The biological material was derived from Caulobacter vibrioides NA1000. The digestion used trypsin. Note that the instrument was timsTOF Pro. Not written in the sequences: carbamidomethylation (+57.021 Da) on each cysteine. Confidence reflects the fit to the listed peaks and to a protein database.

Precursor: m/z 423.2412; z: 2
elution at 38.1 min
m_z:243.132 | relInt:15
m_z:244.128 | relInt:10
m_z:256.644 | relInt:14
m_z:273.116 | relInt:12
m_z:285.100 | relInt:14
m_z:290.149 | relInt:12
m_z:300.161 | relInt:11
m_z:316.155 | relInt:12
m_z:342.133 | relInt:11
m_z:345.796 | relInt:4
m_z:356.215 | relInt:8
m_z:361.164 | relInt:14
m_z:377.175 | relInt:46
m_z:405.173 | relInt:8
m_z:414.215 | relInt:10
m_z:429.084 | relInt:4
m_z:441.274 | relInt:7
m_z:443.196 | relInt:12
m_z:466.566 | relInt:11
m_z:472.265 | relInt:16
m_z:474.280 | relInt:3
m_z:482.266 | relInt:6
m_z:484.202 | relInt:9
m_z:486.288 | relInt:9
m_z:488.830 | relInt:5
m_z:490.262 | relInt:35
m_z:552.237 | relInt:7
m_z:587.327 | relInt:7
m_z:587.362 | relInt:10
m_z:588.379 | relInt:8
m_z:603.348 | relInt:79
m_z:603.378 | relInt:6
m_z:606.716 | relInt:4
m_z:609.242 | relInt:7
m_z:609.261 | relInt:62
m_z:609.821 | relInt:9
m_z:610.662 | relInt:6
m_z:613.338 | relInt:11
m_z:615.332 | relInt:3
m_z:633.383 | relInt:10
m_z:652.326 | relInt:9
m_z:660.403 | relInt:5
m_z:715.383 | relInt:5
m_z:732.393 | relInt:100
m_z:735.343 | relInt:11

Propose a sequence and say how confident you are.
LELLSDR
How sure: secure, 98%

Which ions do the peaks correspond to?
243.132 b2+
273.116 y2-NH3+
290.149 y2+
356.215 b3+
377.175 y3+
490.262 y4+
603.348 y5+
732.393 y6+

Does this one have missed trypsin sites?
Missed cleavages: none.

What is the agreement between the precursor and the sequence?
Theoretical m/z = 423.2400, thus error = +2.9 ppm.

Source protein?
DNA gyrase subunit A (gyrA, A0A0H3C8L4), residues 489 to 495.

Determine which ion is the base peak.
The ion y6+ gives the peak at m/z 732.393; it corresponds to the last 6 residues (ELLSDR), charge 1+.